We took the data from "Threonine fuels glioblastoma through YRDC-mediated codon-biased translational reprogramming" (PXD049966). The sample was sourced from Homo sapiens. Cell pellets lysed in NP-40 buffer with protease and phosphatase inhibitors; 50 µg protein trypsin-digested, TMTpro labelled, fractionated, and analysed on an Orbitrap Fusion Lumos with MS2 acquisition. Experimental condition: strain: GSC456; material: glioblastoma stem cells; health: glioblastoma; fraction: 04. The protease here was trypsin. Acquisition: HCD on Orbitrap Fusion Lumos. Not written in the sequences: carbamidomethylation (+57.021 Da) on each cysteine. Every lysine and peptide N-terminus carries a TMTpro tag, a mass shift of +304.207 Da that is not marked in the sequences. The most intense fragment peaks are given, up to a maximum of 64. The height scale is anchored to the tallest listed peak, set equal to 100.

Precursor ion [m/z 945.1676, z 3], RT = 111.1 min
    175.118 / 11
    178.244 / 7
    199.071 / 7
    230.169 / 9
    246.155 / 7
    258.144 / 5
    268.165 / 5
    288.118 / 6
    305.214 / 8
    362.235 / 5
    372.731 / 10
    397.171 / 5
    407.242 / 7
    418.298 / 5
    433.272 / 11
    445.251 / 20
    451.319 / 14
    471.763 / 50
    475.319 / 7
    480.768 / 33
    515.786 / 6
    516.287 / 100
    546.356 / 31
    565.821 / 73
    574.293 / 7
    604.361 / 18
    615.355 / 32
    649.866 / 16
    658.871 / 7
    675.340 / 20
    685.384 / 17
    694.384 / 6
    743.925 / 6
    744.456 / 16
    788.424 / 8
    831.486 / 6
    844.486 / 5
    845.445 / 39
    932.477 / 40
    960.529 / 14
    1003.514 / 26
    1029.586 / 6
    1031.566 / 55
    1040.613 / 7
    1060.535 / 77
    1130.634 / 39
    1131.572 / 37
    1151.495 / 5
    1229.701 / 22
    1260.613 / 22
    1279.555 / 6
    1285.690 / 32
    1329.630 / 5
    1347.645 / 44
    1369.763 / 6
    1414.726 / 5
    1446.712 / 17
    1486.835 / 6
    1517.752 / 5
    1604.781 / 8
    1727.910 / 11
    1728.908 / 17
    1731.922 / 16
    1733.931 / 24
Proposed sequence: QLPTSEAVVSAVSEAGASGITEAQAR
Match probability: 0.99
Modifications: only the fixed ones
Formula: C113[13C]7H202N32[15N]2O44
Matched intensity: 52%
From protein: SUN domain-containing protein 1 (SUN1, O94901)
Measured neutral mass: 2832.481 Da
Annotation:
mz,ion
1060.54,y11
1031.57,b7
1347.65,y14
932.48,y9
845.45,y8
1130.63,b8
1131.57,y12
546.36,b2
1003.51,y10
1260.61,y13
1229.70,b9
675.34,y6
445.25,y4
1446.71,y15
744.46,b4
960.53,b6
433.27,b1
175.12,y1
1604.78,y17
788.42,y7
305.21,intact tag
574.29,y5
246.16,y2
288.12,int(SEA)
831.49,b5
1369.76,b11-H2O
1486.84,b12
1517.75,y16
258.14,int(VSA)
1329.63,y14-H2O